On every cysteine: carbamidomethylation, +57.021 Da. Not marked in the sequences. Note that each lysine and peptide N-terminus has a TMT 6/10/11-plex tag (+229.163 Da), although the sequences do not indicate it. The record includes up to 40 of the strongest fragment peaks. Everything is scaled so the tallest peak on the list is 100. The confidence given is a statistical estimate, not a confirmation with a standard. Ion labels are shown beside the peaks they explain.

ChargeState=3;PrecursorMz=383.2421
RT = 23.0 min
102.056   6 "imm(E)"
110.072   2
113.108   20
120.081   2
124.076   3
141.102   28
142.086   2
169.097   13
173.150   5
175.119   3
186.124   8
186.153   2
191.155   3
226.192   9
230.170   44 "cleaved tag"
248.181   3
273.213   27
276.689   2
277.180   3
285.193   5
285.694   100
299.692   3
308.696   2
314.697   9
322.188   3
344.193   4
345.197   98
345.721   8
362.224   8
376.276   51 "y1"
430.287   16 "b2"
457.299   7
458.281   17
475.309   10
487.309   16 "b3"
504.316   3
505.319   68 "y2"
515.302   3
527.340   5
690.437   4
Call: SLGVGEK
Conf.: 90%
Monoisotopic mass: 1146.7014 Da
Intensity explained: 32%
Protein: 182 kDa tankyrase-1-binding protein (Tnks1bp1, P58871)
Position in protein: 1212-1218
Species: Mus musculus
Observed mass: 1146.704 Da
Residues the ladder does not order: S1-L2, V4-G5

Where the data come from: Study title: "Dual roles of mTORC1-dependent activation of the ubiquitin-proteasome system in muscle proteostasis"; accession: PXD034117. Taxonomy: Mus musculus. Sample details: material: skeletal muscle. The enzyme used for digestion was trypsin. MS/MS acquired on Q Exactive HF.